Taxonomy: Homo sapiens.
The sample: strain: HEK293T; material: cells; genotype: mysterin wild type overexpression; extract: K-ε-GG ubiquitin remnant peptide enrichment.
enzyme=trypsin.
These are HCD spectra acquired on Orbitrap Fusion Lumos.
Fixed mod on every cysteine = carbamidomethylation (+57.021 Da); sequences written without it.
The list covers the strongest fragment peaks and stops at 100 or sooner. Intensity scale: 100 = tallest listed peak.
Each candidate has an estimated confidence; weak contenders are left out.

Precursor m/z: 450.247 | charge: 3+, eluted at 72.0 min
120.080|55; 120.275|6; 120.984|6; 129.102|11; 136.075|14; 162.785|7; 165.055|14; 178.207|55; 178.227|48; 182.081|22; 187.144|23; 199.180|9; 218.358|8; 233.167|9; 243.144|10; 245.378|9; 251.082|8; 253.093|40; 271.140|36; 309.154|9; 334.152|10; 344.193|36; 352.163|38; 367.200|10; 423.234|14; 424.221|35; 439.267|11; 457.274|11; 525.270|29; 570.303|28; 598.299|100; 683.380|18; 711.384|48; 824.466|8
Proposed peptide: HDVVFLITK(+114.04)Y (0.99)
Elemental formula: C64H97N15O17 | Bond coverage: 7 of 9 | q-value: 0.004 | Protein match: Clathrin heavy chain 1 (CLTC, Q00610) | Organism: Homo sapiens | Termini: one end was not made by the enzyme
Interpreted peaks:
- 120.08: imm(F)
- 136.08: imm(Y)
- 182.08: y1
- 253.09: b2
- 334.15: b3-H2O
- 344.19: int(TK(+114.04))
- 352.16: b3
- 424.22: y2
- 439.27: int(ITK(+114.04)-H2O)
- 457.27: int(ITK(+114.04))
- 525.27: y3
- 570.30: a5
- 598.30: b5
- 711.38: b6
- 824.47: b7